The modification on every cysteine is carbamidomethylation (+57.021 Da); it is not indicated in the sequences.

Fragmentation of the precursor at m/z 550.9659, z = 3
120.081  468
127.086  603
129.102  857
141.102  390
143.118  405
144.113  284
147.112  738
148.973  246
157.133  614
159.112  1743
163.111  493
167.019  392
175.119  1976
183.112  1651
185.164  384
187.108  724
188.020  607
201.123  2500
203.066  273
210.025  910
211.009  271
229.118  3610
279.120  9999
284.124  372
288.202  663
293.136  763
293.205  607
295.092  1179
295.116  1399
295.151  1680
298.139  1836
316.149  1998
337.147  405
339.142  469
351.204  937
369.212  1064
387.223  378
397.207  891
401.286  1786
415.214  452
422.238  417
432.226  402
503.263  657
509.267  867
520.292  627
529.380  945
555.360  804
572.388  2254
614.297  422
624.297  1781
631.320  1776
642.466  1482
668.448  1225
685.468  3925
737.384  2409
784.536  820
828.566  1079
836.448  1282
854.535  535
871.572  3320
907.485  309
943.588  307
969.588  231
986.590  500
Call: K(carb)M(ox)LAQLAVLDSAGFK
Chance of being right: 90%
Close rivals: none found
Modified residues: carbamylation on K1 and oxidation on M2; Elemental formula: C73H123N19O22S; Monoisotopic mass: 1649.8811 Da; Precursor mass error: -3.2 ppm; Matched intensity: 18%; Bonds covered: 11 of 14; From protein: Large ribosomal subunit protein bL20 (rplT, Q31NR2); Species: Synechococcus elongatus; Observed mass: 1649.876 Da; Stretches of unproven order: K1-L3, G13-F14
Assigned peaks: 147.112 y1, 351.204 y3, 422.238 y4, 509.267 y5, 624.297 y6, 737.384 y7, 836.448 y8, 907.485 y9, 432.226 b3, 503.263 b4, 631.320 b5, 129.102 y1-H2O, 614.297 b5-NH3, 144.113 a1, 120.081 immonium F

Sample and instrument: The material is from Synechococcus elongatus PCC 7942 = FACHB-805. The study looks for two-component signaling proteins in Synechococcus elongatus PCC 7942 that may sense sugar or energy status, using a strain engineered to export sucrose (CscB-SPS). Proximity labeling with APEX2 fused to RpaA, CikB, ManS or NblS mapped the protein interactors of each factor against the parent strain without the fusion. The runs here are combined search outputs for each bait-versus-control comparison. Experimental condition: strain: PCC 7942; material: cells; genotype: sucrose export strain (CscB-SPS); extract: streptavidin-enriched biotinylated proteins; comparison: ManS-APEX2 bait versus parent strain without fusion. Protease: trypsin. For these measurements the instrument was Q Exactive. Processing: isotope clusters collapsed and converted to charge 1; other peaks left as measured.